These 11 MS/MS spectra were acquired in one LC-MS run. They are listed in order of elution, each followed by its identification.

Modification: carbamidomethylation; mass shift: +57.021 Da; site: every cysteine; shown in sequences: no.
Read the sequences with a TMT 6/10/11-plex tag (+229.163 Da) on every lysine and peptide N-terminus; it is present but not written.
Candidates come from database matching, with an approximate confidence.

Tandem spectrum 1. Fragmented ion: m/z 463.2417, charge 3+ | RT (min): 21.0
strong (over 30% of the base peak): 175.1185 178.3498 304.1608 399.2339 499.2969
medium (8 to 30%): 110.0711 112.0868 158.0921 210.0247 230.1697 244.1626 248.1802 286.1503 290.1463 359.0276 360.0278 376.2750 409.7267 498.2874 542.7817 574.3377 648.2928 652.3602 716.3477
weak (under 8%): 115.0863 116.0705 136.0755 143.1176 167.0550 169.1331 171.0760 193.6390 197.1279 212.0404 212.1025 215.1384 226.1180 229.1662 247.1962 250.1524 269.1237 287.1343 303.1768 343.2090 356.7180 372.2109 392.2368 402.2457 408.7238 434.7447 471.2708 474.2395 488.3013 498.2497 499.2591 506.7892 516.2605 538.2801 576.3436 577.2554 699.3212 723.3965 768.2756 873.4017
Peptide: REPGAAGTDER - almost certain
Peaks accounted for: 175.1185 is y1 | 304.1608 is y2 | 577.2554 is y5 | 648.2928 is y6 | 873.4017 is y9 | 193.6390 is b1^2 | 434.7447 is b7^2 | 542.7817 is b9^2 | 158.0921 is y1-17 | 286.1503 is y2-18 | 287.1343 is y2-17 | 498.2874 is b2-17 | 652.3602 is b4-17 | 723.3965 is b5-17 | 226.1180 is internal-PGA | 112.0868 is R-17 immonium | 230.1697 is intact tag

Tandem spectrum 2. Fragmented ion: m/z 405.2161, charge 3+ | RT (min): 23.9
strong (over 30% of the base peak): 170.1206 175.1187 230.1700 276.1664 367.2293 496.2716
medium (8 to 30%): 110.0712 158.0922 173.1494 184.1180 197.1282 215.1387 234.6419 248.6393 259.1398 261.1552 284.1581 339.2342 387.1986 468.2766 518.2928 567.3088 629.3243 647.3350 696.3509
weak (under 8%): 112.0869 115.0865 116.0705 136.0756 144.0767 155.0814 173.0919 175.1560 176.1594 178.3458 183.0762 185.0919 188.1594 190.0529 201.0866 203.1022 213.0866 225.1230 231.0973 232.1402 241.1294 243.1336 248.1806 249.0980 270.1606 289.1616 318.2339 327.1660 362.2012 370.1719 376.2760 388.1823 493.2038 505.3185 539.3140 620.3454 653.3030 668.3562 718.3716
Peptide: HEAEIETR - almost certain
Peaks accounted for: 175.1187 is y1 | 276.1664 is y2 | 518.2928 is y4 | 647.3350 is y5 | 718.3716 is y6 | 367.2293 is b1 | 184.1180 is b1^2 | 496.2716 is b2 | 248.6393 is b2^2 | 567.3088 is b3 | 284.1581 is b3^2 | 696.3509 is b4 | 158.0922 is y1-17 | 259.1398 is y2-17 | 387.1986 is y3-18 | 388.1823 is y3-17 | 629.3243 is y5-18 | 339.2342 is a1 | 468.2766 is a2 | 539.3140 is a3 | 668.3562 is a4 | 173.0919 is internal-EA-28 | 183.0762 is internal-EA-18 | 201.0866 is internal-EA | 203.1022 is internal-ET-28 | 213.0866 is internal-ET-18 | 215.1387 is internal-EI-28 | 225.1230 is internal-EI-18 | 231.0973 is internal-ET | 243.1336 is internal-EI | 110.0712 is H immonium | 112.0869 is R-17 immonium | 230.1700 is intact tag

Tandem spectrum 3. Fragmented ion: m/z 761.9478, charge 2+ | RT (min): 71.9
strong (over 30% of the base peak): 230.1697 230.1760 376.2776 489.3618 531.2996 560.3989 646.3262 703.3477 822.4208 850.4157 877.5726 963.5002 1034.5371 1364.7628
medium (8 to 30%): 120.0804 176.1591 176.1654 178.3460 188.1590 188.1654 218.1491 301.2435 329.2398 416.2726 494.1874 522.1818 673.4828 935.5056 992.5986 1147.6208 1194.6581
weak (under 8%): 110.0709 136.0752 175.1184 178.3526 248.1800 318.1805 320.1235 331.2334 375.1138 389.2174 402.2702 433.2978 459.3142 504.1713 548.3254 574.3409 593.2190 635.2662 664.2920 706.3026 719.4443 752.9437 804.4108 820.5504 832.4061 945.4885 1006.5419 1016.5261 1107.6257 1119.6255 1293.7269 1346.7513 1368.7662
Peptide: VSDDGFIAIK - almost certain
Peaks accounted for: 376.2776 is y1 | 489.3618 is y2 | 560.3989 is y3 | 673.4828 is y4 | 820.5504 is y5 | 877.5726 is y6 | 992.5986 is y7 | 1107.6257 is y8 | 1194.6581 is y9 | 329.2398 is b1 | 416.2726 is b2 | 531.2996 is b3 | 646.3262 is b4 | 703.3477 is b5 | 850.4157 is b6 | 963.5002 is b7 | 1034.5371 is b8 | 1147.6208 is b9 | 402.2702 is y5-17^2 | 832.4061 is b6-18 | 945.4885 is b7-18 | 1016.5261 is b8-18 | 301.2435 is a1 | 822.4208 is a6 | 935.5056 is a7 | 1006.5419 is a8 | 1119.6255 is a9 | 752.9437 is precursor-18^2 | 318.1805 is internal-GFI | 320.1235 is internal-DGF | 375.1138 is internal-SDDG | 389.2174 is internal-GFIA | 120.0804 is F immonium | 230.1697 is intact tag

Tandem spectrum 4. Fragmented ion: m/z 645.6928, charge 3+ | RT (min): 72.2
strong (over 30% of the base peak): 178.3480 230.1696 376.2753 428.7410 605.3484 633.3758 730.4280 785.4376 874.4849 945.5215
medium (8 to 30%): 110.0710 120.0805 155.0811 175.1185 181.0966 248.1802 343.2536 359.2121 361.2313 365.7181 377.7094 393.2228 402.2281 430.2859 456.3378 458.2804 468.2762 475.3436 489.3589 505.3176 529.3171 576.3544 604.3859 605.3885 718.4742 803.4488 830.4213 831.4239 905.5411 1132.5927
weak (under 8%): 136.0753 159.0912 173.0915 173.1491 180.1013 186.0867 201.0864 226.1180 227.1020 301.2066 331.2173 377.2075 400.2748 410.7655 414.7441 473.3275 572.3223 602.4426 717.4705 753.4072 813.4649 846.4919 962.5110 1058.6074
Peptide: EVFPTAALM[+15.9949]PGAEK - almost certain
Peaks accounted for: 376.2753 is y1 | 505.3176 is y2 | 576.3544 is y3 | 633.3758 is y4 | 730.4280 is y5 | 365.7181 is y5^2 | 359.2121 is b1 | 458.2804 is b2 | 605.3484 is b3 | 803.4488 is b5 | 874.4849 is b6 | 945.5215 is b7 | 1058.6074 is b8 | 813.4649 is y6-64 | 785.4376 is b5-18 | 331.2173 is a1 | 430.2859 is a2 | 846.4919 is a6 | 155.0811 is internal-PG | 173.0915 is internal-TA | 201.0864 is internal-AE | 226.1180 is internal-PGA | 120.0805 is F immonium | 230.1696 is intact tag

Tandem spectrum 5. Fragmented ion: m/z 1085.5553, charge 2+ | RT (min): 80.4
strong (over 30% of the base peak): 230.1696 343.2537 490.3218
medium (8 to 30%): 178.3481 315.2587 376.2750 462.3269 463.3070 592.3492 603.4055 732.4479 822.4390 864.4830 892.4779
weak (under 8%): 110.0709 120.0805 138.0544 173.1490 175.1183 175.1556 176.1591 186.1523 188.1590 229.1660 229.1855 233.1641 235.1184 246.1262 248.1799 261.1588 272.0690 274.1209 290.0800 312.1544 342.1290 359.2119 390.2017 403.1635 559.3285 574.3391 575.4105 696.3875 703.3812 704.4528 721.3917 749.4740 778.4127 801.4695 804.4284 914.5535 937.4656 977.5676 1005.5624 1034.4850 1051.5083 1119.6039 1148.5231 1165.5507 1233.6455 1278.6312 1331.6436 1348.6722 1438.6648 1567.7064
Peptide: LFLECLNNDTEESK - almost certain
Peaks accounted for: 376.2750 is y1 | 463.3070 is y2 | 592.3492 is y3 | 721.3917 is y4 | 822.4390 is y5 | 937.4656 is y6 | 1051.5083 is y7 | 1165.5507 is y8 | 1278.6312 is y9 | 1438.6648 is y10 | 1567.7064 is y11 | 343.2537 is b1 | 490.3218 is b2 | 603.4055 is b3 | 732.4479 is b4 | 892.4779 is b5 | 1005.5624 is b6 | 1119.6039 is b7 | 1233.6455 is b8 | 1348.6722 is b9 | 574.3391 is y3-18 | 703.3812 is y4-18 | 804.4284 is y5-18 | 1034.4850 is y7-17 | 1148.5231 is y8-17 | 1331.6436 is b9-17 | 315.2587 is a1 | 462.3269 is a2 | 575.4105 is a3 | 704.4528 is a4 | 864.4830 is a5 | 977.5676 is a6 | 233.1641 is internal-FL-28 | 246.1262 is internal-CL-28 | 261.1588 is internal-FL | 272.0690 is internal-EC-18 | 274.1209 is internal-CL | 290.0800 is internal-EC | 390.2017 is internal-FLE | 403.1635 is internal-LEC | 120.0805 is F immonium | 230.1696 is intact tag

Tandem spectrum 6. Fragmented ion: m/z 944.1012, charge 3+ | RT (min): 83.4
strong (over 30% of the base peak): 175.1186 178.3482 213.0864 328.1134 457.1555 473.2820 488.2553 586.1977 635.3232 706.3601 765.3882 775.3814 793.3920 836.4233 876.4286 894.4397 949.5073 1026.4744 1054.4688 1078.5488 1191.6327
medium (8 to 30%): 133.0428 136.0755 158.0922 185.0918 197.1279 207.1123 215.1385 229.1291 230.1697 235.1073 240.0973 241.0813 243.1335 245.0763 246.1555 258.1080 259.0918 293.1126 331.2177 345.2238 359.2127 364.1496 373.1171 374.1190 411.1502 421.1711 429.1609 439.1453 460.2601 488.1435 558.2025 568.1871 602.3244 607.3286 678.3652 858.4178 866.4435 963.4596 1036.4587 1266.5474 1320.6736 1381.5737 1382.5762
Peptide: EEFASTCPDDEEIELAYEQVAR - almost certain
Peaks accounted for: 175.1186 is y1 | 246.1555 is y2 | 345.2238 is y3 | 473.2820 is y4 | 602.3244 is y5 | 765.3882 is y6 | 836.4233 is y7 | 949.5073 is y8 | 1078.5488 is y9 | 1191.6327 is y10 | 1320.6736 is y11 | 359.2127 is b1 | 488.2553 is b2 | 635.3232 is b3 | 706.3601 is b4 | 793.3920 is b5 | 894.4397 is b6 | 1054.4688 is b7 | 1266.5474 is b9 | 1381.5737 is b10 | 158.0922 is y1-17 | 229.1291 is y2-17 | 775.3814 is b5-18 | 876.4286 is b6-18 | 1036.4587 is b7-18 | 331.2177 is a1 | 460.2601 is a2 | 607.3286 is a3 | 678.3652 is a4 | 866.4435 is a6 | 1026.4744 is a7 | 185.0918 is internal-PD-28 | 207.1123 is internal-AY-28 | 213.0864 is internal-PD | 215.1385 is internal-EI-28 | 235.1073 is internal-AY | 240.0973 is internal-EQ-18 | 241.0813 is internal-EE-18 | 243.1335 is internal-EI | 245.0763 is internal-DE | 258.1080 is internal-EQ | 259.0918 is internal-EE | 293.1126 is internal-YE | 328.1134 is internal-PDD | 364.1496 is internal-AYE | 373.1171 is internal-CPD | 374.1190 is internal-DEE | 421.1711 is internal-YEQ | 457.1555 is internal-PDDE | 488.1435 is internal-CPDD | 586.1977 is internal-PDDEE | 133.0428 is C(cam) immonium | 136.0755 is Y immonium | 230.1697 is intact tag | 1382.5762 is b10 13C

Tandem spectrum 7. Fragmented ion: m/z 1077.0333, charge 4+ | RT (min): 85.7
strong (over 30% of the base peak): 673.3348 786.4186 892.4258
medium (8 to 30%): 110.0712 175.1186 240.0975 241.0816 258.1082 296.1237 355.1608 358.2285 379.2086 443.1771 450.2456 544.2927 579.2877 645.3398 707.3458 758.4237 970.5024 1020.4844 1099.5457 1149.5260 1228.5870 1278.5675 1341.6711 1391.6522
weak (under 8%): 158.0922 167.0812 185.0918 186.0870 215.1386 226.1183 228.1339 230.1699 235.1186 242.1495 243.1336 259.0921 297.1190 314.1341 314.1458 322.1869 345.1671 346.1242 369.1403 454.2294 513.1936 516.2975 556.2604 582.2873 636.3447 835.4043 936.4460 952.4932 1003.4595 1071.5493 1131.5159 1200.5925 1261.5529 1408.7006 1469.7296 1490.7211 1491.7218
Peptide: QGEELPSEELQESQGLLHPQEVQVLEEQGQQEAGFR - almost certain
Peaks accounted for: 175.1186 is y1 | 322.1869 is y2 | 379.2086 is y3 | 450.2456 is y4 | 579.2877 is y5 | 707.3458 is y6 | 835.4043 is y7 | 892.4258 is y8 | 1020.4844 is y9 | 1149.5260 is y10 | 1278.5675 is y11 | 1391.6522 is y12 | 1490.7211 is y13 | 358.2285 is b1 | 544.2927 is b3 | 673.3348 is b4 | 786.4186 is b5 | 970.5024 is b7 | 1099.5457 is b8 | 1228.5870 is b9 | 1341.6711 is b10 | 1469.7296 is b11 | 158.0922 is y1-17 | 1003.4595 is y9-17 | 1131.5159 is y10-18 | 1261.5529 is y11-17 | 952.4932 is b7-18 | 516.2975 is a3 | 645.3398 is a4 | 758.4237 is a5 | 1071.5493 is a8 | 1200.5925 is a9 | 167.0812 is internal-PS-18 | 185.0918 is internal-PS | 186.0870 is internal-QG | 215.1386 is internal-EL-28 | 226.1183 is internal-PQ | 228.1339 is internal-VQ | 235.1186 is internal-HP | 240.0975 is internal-QE-18 | 241.0816 is internal-EE-18 | 242.1495 is internal-LQ | 243.1336 is internal-EL | 258.1082 is internal-QE | 259.0921 is internal-EE | 296.1237 is internal-PSE-18 | 314.1341 is internal-PSE | 314.1458 is internal-QGQ | 346.1242 is internal-SEE | 355.1608 is internal-PQE | 443.1771 is internal-PSEE | 454.2294 is internal-PQEV | 556.2604 is internal-PSEEL | 582.2873 is internal-PQEVQ | 110.0712 is H immonium | 230.1699 is intact tag | 1491.7218 is y13 13C

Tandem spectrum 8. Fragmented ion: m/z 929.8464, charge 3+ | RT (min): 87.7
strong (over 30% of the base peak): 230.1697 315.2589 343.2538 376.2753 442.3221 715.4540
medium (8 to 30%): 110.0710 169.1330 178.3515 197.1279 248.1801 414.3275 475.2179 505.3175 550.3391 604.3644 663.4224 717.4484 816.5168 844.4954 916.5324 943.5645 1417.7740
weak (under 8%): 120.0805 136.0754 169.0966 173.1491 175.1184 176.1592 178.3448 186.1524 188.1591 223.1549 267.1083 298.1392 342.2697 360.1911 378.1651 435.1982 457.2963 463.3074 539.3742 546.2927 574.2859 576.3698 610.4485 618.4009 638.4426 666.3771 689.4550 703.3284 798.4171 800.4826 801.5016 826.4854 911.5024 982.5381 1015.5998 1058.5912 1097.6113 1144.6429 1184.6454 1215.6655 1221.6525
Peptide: INFLVNNGGGQFLSPAEHISSK - almost certain
Peaks accounted for: 376.2753 is y1 | 463.3074 is y2 | 550.3391 is y3 | 663.4224 is y4 | 800.4826 is y5 | 1097.6113 is y8 | 1184.6454 is y9 | 343.2538 is b1 | 457.2963 is b2 | 604.3644 is b3 | 717.4484 is b4 | 816.5168 is b5 | 1215.6655 is b10 | 223.1549 is y2-18^2 | 315.2589 is a1 | 576.3698 is a3 | 689.4550 is a4 | 298.1392 is internal-PAE | 435.1982 is internal-PAEH | 110.0710 is H immonium | 120.0805 is F immonium | 230.1697 is intact tag

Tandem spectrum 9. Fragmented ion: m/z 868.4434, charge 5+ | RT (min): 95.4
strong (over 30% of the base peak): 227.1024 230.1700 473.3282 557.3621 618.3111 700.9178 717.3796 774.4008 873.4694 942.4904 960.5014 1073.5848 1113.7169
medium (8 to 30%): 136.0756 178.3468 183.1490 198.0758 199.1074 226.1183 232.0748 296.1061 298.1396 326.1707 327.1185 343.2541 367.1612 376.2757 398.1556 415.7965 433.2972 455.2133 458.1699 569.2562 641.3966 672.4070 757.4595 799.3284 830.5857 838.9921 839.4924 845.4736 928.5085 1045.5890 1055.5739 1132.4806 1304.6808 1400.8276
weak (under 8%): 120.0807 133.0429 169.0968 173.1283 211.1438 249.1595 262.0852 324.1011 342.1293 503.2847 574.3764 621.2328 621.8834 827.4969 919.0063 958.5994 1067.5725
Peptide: ICDVGVSLPLDENM[+15.9949]TVTDPEACYIGTEPWKPK - almost certain
Peaks accounted for: 376.2757 is y1 | 473.3282 is y2 | 830.5857 is y3 | 415.7965 is y3^2 | 1113.7169 is y5 | 557.3621 is y5^2 | 621.8834 is y6^2 | 672.4070 is y7^2 | 1400.8276 is y8 | 700.9178 is y8^2 | 757.4595 is y9^2 | 838.9921 is y10^2 | 919.0063 is y11^2 | 1067.5725 is y14^2 | 343.2541 is b1 | 503.2847 is b2 | 618.3111 is b3 | 717.3796 is b4 | 774.4008 is b5 | 873.4694 is b6 | 960.5014 is b7 | 1073.5848 is b8 | 942.4904 is b7-18 | 1055.5739 is b8-18 | 845.4736 is a6 | 1045.5890 is a8 | 183.1490 is internal-LP-28 | 199.1074 is internal-PE-28 | 211.1438 is internal-LP | 227.1024 is internal-PE | 232.0748 is internal-AC | 262.0852 is internal-NM[+15.9949] | 296.1061 is internal-CY-28 | 298.1396 is internal-PEA | 324.1011 is internal-CY | 326.1707 is internal-PLD | 342.1293 is internal-DPE | 455.2133 is internal-PLDE | 458.1699 is internal-PEAC | 569.2562 is internal-PLDEN | 621.2328 is internal-PEACY | 641.3966 is internal-PWK | 133.0429 is C(cam) immonium | 136.0756 is Y immonium | 230.1700 is intact tag | 839.4924 is y10^2 13C

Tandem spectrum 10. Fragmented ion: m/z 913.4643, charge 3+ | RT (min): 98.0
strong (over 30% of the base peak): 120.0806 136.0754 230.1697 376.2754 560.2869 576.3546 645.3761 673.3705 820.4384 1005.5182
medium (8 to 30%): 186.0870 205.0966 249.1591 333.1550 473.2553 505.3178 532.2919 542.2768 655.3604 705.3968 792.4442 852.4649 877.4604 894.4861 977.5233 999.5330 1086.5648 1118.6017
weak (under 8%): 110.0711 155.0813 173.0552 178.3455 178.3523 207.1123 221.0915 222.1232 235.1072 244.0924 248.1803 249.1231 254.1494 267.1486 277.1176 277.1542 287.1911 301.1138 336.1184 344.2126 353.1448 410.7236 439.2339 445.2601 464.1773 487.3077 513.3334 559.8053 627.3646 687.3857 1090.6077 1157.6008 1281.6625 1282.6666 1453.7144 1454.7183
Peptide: GGESIFGQLYGDQASFFEAEK - almost certain
Peaks accounted for: 376.2754 is y1 | 505.3178 is y2 | 576.3546 is y3 | 705.3968 is y4 | 852.4649 is y5 | 999.5330 is y6 | 1086.5648 is y7 | 1157.6008 is y8 | 287.1911 is b1 | 344.2126 is b2 | 473.2553 is b3 | 560.2869 is b4 | 673.3705 is b5 | 820.4384 is b6 | 877.4604 is b7 | 1005.5182 is b8 | 1118.6017 is b9 | 1281.6625 is b10 | 1453.7144 is b12 | 487.3077 is y2-18 | 687.3857 is y4-18 | 542.2768 is b4-18 | 655.3604 is b5-18 | 445.2601 is a3 | 532.2919 is a4 | 645.3761 is a5 | 792.4442 is a6 | 977.5233 is a8 | 1090.6077 is a9 | 173.0552 is internal-GD | 186.0870 is internal-GQ | 205.0966 is internal-FG | 207.1123 is internal-SF-28 | 221.0915 is internal-YG | 235.1072 is internal-SF | 244.0924 is internal-DQ | 249.1231 is internal-FE-28 | 249.1591 is internal-LY-28 | 277.1176 is internal-FE | 277.1542 is internal-LY | 301.1138 is internal-GDQ | 333.1550 is internal-FGQ | 336.1184 is internal-YGD | 464.1773 is internal-YGDQ | 120.0806 is F immonium | 136.0754 is Y immonium | 230.1697 is intact tag | 1282.6666 is b10 13C | 1454.7183 is b12 13C

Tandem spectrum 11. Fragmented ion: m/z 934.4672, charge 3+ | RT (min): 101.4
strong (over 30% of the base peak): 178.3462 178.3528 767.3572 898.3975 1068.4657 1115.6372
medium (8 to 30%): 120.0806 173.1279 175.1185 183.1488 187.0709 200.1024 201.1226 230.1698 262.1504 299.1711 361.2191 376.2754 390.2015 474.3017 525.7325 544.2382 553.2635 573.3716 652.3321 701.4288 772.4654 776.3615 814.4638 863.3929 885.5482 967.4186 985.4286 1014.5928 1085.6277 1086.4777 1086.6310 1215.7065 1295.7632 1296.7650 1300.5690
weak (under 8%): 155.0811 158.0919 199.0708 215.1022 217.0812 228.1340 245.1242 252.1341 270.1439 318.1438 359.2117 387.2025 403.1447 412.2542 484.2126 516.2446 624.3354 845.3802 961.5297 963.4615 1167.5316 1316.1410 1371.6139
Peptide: CYVDMSTVDADTVTELAQVIVSR - almost certain
Peaks accounted for: 175.1185 is y1 | 262.1504 is y2 | 361.2191 is y3 | 474.3017 is y4 | 573.3716 is y5 | 701.4288 is y6 | 772.4654 is y7 | 885.5482 is y8 | 1014.5928 is y9 | 1115.6372 is y10 | 390.2015 is b1 | 553.2635 is b2 | 652.3321 is b3 | 767.3572 is b4 | 898.3975 is b5 | 985.4286 is b6 | 1086.4777 is b7 | 1300.5690 is b9 | 1371.6139 is b10 | 158.0919 is y1-17 | 245.1242 is y2-17 | 967.4186 is b6-18 | 1068.4657 is b7-18 | 1167.5316 is b8-18 | 624.3354 is a3 | 173.1279 is internal-TV-28 | 187.0709 is internal-DA | 199.0708 is internal-DT-18 | 200.1024 is internal-AQ | 201.1226 is internal-TV | 215.1022 is internal-VD | 217.0812 is internal-DT | 228.1340 is internal-QV | 299.1711 is internal-AQV | 403.1447 is internal-DADT | 412.2542 is internal-LAQV | 230.1698 is intact tag

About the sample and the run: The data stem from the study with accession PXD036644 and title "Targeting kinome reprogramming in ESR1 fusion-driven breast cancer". Species in the dataset: Homo sapiens and Mus musculus. Cryo-pulverized tumors lysed in 8M urea, LysC/trypsin digested, TMT11 labelled, high-pH RP fractionated (96 to 25 fractions); Fe-NTA phosphopeptide enrichment; Easy-nLC 1200 with Orbitrap Fusion Lumos, HCD. Recorded for this sample: material: patient-derived xenograft tumor; clinical group: ER-positive breast cancer; fraction: 04. Proteins were digested with trypsin. Frag. method: HCD.